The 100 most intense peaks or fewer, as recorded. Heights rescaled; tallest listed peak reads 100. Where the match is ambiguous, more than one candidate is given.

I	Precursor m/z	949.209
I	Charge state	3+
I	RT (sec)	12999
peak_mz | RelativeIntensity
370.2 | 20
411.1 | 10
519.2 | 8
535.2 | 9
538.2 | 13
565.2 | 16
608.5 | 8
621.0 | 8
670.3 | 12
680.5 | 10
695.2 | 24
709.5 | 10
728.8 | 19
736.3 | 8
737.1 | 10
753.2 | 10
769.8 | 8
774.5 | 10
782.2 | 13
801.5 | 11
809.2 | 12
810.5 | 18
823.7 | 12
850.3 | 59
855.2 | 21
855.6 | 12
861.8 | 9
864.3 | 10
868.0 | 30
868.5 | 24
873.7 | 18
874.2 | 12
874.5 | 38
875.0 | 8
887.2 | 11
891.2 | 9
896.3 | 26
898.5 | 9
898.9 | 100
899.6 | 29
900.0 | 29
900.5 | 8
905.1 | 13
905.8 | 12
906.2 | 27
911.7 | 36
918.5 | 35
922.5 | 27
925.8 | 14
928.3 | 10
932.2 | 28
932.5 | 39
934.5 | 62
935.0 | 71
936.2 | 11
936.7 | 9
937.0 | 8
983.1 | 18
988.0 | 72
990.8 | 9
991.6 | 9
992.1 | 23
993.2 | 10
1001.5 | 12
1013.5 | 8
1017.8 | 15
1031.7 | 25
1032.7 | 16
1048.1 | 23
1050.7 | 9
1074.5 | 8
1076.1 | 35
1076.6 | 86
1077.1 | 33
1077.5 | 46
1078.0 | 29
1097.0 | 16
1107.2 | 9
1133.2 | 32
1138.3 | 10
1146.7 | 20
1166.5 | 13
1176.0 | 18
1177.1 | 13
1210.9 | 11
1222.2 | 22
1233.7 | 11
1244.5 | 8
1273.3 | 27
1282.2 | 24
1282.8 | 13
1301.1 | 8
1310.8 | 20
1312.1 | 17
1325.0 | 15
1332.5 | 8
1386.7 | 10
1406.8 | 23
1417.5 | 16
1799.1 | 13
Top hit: LLGPNSLGLLAPWQGLNASFSPVPIKR (strong)
Modifications: none | Molecular formula: C133H213N35O34 | Intensity explained: 26% | Cleavages seen: 11 of 26 | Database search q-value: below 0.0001 | Taxon: Escherichia coli | Order not shown by the fragments: L2-G3, S6-L7, W13-L16, N17-S21, P22-R27
Annotated peaks:
* 608.5 = y11^2+
* 709.5 = y6
* 850.3 = y15^2+
* 898.9 = y16^2+
* 911.7 = y26^3+
* 935.0 = y17^2+
* 1013.5 = y9-NH3
* 1031.7 = b11-H2O
* 1032.7 = b11-H2O M+1
* 1048.1 = y19^2+
* 1076.6 = y20^2+
* 1146.7 = b12
* 1176.0 = y22^2+
* 1233.7 = y23^2+
* 1282.2 = y24^2+
* 1301.1 = y25-H2O^2+

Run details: The sample derives from Escherichia coli. Recorded for this sample: material: cells. Proteolytic enzyme: trypsin. MS/MS acquired on LTQ Orbitrap Elite. The fragment scans are low resolution (about ±0.5 m/z).